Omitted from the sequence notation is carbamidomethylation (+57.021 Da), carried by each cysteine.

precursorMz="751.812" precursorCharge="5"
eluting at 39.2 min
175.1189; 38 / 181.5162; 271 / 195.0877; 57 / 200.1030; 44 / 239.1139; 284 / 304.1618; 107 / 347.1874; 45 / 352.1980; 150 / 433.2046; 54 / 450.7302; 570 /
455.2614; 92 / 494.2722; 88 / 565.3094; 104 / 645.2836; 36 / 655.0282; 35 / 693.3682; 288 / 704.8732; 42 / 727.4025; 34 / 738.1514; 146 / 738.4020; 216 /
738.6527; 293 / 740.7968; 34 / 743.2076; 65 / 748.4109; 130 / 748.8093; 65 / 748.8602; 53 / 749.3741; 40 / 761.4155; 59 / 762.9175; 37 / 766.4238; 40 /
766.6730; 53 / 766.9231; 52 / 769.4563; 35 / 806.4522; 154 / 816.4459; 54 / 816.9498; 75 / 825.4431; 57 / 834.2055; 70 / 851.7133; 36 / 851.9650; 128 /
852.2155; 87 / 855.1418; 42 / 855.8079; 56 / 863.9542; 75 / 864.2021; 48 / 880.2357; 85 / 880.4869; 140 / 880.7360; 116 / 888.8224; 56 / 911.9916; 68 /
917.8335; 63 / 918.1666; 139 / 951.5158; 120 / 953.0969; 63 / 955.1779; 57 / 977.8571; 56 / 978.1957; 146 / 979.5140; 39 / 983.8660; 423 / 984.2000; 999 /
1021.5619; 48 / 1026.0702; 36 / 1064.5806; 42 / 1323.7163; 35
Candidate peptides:
1. THIAAAQLPTSTIMDKLAGRQPLVLLDVRPDEER: almost certain, 99%
PTMs: none; Molecular formula: C163H276N48O51S; Theoretical neutral mass: 3754.0200 Da; Matched intensity: 56%; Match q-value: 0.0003; Stretches of unproven order: T1-H2, I13-L17, A18-P22, L23-D27, V28-R29, P30-D31
What each peak is:
175.1189; 38 = y1 / 181.5162; 271 = ? / 195.0877; 57 = ? / 200.1030; 44 = internal AQ / 239.1139; 284 = b2 / 304.1618; 107 = y2 / 347.1874; 45 = b7^2 / 352.1980; 150 = b3 / 433.2046; 54 = y3 / 450.7302; 570 = y7^2 /
455.2614; 92 = ? / 494.2722; 88 = b5 / 565.3094; 104 = b6 / 645.2836; 36 = y5 / 655.0282; 35 = y17^3 / 693.3682; 288 = b7 / 704.8732; 42 = ? / 727.4025; 34 = y12^2 / 738.1514; 146 = ? / 738.4020; 216 = ? /
738.6527; 293 = ? / 740.7968; 34 = ? / 743.2076; 65 = ? / 748.4109; 130 = prec-NH3^5 / 748.8093; 65 = ? / 748.8602; 53 = ? / 749.3741; 40 = ? / 761.4155; 59 = ? / 762.9175; 37 = ? / 766.4238; 40 = ? /
766.6730; 53 = ? / 766.9231; 52 = y13-H2O^2 / 769.4563; 35 = ? / 806.4522; 154 = b8 / 816.4459; 54 = ? / 816.9498; 75 = ? / 825.4431; 57 = ? / 834.2055; 70 = ? / 851.7133; 36 = ? / 851.9650; 128 = ? /
852.2155; 87 = ? / 855.1418; 42 = y22^3 / 855.8079; 56 = ? / 863.9542; 75 = ? / 864.2021; 48 = ? / 880.2357; 85 = ? / 880.4869; 140 = ? / 880.7360; 116 = ? / 888.8224; 56 = y23^3 / 911.9916; 68 = ? /
917.8335; 63 = y24^3 / 918.1666; 139 = y24^3 isotope / 951.5158; 120 = y25^3 / 953.0969; 63 = ? / 955.1779; 57 = ? / 977.8571; 56 = ? / 978.1957; 146 = ? / 979.5140; 39 = ? / 983.8660; 423 = y26^3 / 984.2000; 999 = y26^3 isotope /
1021.5619; 48 = y27^3 / 1026.0702; 36 = ? / 1064.5806; 42 = ? / 1323.7163; 35 = ?

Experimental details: Material from Chlamydomonas reinhardtii was analysed. Digest: trypsin. Data acquired on Orbitrap Eclipse.